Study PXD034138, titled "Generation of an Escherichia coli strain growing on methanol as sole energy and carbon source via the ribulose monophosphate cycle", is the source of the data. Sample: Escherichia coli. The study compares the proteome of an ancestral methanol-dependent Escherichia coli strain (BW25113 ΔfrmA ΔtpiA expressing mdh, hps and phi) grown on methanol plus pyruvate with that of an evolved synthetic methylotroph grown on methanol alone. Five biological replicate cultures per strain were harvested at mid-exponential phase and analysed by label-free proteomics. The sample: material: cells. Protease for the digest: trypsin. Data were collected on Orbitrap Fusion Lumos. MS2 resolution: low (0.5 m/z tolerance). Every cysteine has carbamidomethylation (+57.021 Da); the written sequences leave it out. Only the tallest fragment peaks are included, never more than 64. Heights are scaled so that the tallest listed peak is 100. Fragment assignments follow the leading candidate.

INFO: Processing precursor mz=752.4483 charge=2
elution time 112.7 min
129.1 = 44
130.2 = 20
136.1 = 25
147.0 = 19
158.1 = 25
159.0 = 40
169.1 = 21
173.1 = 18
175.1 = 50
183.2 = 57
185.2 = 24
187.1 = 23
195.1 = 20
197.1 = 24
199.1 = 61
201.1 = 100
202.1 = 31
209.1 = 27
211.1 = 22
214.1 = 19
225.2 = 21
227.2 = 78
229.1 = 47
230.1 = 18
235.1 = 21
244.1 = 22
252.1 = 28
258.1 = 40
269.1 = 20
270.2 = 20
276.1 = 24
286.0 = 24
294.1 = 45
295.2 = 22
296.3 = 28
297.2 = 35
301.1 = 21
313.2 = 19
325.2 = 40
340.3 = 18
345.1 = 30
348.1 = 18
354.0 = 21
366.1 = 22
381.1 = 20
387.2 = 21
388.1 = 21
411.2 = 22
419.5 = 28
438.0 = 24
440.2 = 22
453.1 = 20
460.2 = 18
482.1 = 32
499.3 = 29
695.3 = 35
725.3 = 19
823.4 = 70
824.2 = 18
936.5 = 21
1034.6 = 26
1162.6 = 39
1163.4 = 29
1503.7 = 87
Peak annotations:
ion	m/z
y1-H2O	129.1
y1	147.0
a2	201.1
b2-H2O	211.1
b2	229.1
y2-NH3	286.0
a4	411.2
y4	499.3
y12²⁺	695.3
y7	823.4
y7 M+1	824.2
y8	936.5
y10	1162.6
y10 M+1	1163.4
Best match: DLLPELPVQPVRK 0.99
Modifications: none | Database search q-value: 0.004 | Source protein: N-methyl-L-tryptophan oxidase (solA, P58523) | Position in protein: 206-218 | Organism: Escherichia coli | Measured neutral mass: 1502.882 Da | Stretches of unproven order: P4-E5, P7-Q9, P10-R12